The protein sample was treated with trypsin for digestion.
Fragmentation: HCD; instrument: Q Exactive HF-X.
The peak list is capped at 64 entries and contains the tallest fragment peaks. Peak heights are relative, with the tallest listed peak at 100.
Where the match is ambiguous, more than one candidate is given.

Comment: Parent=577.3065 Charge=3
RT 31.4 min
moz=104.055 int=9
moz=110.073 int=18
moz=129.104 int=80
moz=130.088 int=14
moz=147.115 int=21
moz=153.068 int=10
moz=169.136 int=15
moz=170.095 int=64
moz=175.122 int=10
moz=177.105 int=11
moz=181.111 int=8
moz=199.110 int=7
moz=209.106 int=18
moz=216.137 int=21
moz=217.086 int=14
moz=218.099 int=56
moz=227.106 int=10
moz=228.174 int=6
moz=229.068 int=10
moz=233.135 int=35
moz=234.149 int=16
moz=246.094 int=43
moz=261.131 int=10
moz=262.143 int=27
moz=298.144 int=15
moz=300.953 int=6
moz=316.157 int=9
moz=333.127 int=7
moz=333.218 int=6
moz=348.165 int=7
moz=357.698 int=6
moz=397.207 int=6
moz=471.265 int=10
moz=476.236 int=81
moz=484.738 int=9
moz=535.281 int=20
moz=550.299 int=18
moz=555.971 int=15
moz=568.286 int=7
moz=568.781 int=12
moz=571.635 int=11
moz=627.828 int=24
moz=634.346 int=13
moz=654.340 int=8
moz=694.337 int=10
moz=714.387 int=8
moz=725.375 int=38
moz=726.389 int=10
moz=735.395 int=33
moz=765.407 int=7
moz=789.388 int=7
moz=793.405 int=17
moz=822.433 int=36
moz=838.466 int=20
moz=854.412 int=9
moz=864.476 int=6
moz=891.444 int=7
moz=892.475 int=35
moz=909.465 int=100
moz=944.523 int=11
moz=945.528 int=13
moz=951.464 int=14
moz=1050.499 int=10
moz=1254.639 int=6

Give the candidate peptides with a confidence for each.
M[Oxidation]ISKPTDLNHTEISK - very strong, 99%

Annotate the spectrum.
y1-H2O = 129.10, a2 = 233.14, y13^2 = 735.40, y11^2 = 627.83, y1 = 147.12, y2-H2O = 216.14, Imm-H = 110.07, y2 = 234.15, prec-CH4SO^3 = 555.97, y1-NH3 = 130.09, b10-NH3^2 = 568.78, prec-NH3^3 = 571.64, b2 = 261.13, y13-H2O^2 = 726.39, y8^2 = 471.27, Imm-M = 104.06, y6 = 714.39, b10-H2O^2 = 568.29, b3 = 348.17, b7 = 789.39, b11 = 1254.64, y6^2 = 357.70